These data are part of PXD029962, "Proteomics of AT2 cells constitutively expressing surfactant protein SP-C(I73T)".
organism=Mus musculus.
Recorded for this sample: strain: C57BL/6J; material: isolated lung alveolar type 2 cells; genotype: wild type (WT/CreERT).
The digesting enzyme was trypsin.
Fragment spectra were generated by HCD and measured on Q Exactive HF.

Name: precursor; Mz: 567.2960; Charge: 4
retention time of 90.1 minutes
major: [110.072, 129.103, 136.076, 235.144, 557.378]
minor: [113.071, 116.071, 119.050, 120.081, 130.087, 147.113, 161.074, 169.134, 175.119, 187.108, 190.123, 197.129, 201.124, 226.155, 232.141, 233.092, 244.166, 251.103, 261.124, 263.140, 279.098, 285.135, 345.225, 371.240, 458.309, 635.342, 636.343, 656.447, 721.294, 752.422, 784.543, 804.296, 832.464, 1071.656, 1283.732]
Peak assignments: y1 at 175.119, y2 at 232.141, y3 at 345.225, y4 at 458.309, y5 at 557.378, y6 at 656.447, y7 at 784.543, y10 at 1071.656, y12 at 1283.732, b2 at 263.140, a2 at 235.144, int YD-28 at 251.103, int YD at 279.098, int FH at 285.135, imm. H at 110.072, imm. F at 120.081, imm. Y at 136.076
Call: YVYDSAFHPDTGEKVVLIGR
Conf.: firm
PTMs: none | Calculated monoisotopic mass: 2265.1430 Da | Mass error: +5.2 ppm | Explained intensity: 62% | Bond coverage: 10 of 19 | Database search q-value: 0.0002 | Source protein: Sideroflexin-3 (Sfxn3, Q91V61) | Position in protein: 72-91 | Protein's organism: Mus musculus | Measured neutral mass: 2265.155 Da | Order not shown by the fragments: Y1-V2, Y3-H8, P9-D10, T11-E13